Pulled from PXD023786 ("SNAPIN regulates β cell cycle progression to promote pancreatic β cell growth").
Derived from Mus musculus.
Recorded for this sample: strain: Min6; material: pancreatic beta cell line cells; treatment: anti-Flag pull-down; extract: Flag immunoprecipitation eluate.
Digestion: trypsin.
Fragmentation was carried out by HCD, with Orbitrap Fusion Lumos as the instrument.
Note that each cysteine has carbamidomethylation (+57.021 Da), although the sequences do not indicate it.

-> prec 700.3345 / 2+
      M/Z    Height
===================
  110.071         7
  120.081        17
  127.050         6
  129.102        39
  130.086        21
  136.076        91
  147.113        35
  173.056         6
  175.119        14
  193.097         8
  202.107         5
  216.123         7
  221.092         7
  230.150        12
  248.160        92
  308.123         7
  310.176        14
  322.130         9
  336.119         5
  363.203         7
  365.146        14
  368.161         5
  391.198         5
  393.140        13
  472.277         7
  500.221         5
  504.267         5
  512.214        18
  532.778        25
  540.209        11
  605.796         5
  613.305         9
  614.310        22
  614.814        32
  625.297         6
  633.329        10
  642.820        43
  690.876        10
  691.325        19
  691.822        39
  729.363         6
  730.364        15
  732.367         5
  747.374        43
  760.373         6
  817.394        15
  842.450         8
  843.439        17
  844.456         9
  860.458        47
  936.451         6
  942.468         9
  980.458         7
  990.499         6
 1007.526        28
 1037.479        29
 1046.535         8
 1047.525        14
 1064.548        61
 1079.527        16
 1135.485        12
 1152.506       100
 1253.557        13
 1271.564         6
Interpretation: N[Deamidated]GYGFINRNDTK
Reliability: confident, 99%
Modified residues: deamidation on N1; Chemical formula: C60H90N18O21; Precursor error: +1.2 ppm; Explained intensity: 83%; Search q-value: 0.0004; Observed mass: 1398.654 Da
Ions assigned:
1152.506 b10
248.160 y2
136.076 immonium Y
1064.548 y9
860.458 y7
747.374 y6
642.820 y11++
129.102 y1-H2O
691.822 parent-NH3++
147.113 y1
614.814 y10++ iso1
1037.479 b9
1007.526 y8
532.778 y9++
614.310 y10++
130.086 y1-NH3
691.325 parent-H2O++
512.214 a5
843.439 y7-NH3
120.081 immonium F
1047.525 y9-NH3
365.146 a4
393.140 b4
1253.557 b11
1135.485 b10-NH3
230.150 y2-H2O
540.209 b5
633.329 y5
193.097 int GY-CO
842.450 y7-H2O
1046.535 y9-H2O
221.092 int GY
308.123 a3
173.056 b2
990.499 y8-NH3
729.363 y6-H2O
336.119 b3
605.796 y10-NH3++
500.221 int NRND
504.267 y8++
368.161 int YGF